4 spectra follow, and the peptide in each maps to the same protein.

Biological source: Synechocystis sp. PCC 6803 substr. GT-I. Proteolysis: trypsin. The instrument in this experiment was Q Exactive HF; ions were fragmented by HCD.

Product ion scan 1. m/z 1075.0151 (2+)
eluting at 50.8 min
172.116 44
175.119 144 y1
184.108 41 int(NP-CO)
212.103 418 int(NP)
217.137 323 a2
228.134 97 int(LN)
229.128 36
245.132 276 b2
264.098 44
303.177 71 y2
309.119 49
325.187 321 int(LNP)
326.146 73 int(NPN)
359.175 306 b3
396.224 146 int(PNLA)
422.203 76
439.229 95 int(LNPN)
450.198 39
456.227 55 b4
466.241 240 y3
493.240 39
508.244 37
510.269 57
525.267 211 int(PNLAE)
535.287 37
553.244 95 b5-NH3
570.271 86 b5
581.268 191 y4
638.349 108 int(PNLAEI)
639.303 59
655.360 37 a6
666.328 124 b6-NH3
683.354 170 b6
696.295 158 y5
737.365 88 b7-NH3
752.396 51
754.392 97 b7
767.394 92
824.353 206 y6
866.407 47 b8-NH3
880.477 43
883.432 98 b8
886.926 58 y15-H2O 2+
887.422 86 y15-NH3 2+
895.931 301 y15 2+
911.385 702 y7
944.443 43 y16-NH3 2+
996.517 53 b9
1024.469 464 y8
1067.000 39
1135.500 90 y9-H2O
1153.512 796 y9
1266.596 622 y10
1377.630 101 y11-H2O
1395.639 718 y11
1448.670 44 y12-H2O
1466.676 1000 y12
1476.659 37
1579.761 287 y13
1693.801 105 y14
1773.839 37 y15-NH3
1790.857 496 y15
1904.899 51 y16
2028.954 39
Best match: MLNPNLAEIELSQDDYQR 0.99

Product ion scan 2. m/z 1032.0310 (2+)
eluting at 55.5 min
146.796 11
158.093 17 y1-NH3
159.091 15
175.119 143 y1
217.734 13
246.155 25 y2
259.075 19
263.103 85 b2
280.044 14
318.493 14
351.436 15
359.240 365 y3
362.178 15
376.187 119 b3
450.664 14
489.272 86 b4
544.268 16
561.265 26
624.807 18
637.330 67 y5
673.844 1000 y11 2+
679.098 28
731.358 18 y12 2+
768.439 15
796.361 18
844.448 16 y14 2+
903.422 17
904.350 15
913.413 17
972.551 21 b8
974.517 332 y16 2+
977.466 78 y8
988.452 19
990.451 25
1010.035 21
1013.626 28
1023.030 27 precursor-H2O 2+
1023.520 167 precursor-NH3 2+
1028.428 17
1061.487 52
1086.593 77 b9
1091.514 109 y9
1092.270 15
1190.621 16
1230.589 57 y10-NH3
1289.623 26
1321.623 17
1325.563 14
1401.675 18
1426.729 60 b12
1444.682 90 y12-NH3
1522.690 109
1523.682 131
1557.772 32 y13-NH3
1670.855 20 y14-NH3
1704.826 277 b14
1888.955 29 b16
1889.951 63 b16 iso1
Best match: DFILLDVRNPNEYDIAR 0.99

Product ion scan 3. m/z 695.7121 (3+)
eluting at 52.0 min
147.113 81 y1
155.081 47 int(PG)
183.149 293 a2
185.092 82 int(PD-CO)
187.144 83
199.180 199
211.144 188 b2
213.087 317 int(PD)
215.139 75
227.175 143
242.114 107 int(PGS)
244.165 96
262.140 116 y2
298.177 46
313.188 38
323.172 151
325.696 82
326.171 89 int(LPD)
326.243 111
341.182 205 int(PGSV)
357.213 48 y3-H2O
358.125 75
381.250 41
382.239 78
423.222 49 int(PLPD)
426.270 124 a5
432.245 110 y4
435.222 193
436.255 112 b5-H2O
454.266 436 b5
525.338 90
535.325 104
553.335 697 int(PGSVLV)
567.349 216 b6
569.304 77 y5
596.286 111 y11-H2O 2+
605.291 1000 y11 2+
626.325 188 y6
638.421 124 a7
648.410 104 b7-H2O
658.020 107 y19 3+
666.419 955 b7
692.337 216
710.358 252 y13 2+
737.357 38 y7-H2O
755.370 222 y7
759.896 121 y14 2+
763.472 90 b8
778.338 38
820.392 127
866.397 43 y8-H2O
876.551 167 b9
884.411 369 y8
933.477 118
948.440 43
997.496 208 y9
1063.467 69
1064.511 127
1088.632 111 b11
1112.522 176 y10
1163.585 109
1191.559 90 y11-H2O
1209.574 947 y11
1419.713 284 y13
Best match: IPGSVLVPLPDIEEGHGIDK 0.98
Probable co-eluting peptide: LIVMIQPSFGER, 2+, precursor 695.38. Ions: b2 227.18, b3 326.24, y6 692.34, y7 820.39, y8 933.48, y10 1163.59

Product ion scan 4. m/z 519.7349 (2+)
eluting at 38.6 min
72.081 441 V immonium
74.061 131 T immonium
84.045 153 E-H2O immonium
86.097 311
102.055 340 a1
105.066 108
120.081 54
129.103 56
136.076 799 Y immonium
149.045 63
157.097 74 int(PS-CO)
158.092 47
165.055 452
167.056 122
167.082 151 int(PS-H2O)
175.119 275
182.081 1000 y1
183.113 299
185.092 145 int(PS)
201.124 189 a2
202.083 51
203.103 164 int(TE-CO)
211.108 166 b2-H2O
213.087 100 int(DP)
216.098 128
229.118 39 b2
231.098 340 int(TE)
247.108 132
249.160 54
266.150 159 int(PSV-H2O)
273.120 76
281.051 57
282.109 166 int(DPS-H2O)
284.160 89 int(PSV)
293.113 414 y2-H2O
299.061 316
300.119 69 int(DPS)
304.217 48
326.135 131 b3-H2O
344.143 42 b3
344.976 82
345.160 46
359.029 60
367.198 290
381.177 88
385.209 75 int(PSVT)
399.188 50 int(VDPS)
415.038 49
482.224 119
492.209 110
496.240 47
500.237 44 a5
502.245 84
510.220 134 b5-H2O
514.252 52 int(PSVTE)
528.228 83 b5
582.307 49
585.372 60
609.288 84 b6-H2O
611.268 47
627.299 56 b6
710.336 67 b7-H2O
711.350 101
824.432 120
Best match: EVDPSVTEY 0.99

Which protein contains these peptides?
Probable adenylyltransferase/sulfurtransferase MoeZ (moeB, P74344).

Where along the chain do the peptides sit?
MLNPNLAEIELSQDDYQR (1-18), DFILLDVRNPNEYDIAR (299-315), IPGSVLVPLPDIEEGHGIDK (316-335), EVDPSVTEY (384-392).

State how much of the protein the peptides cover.
The protein has 392 residues and they cover 64 of them (16%).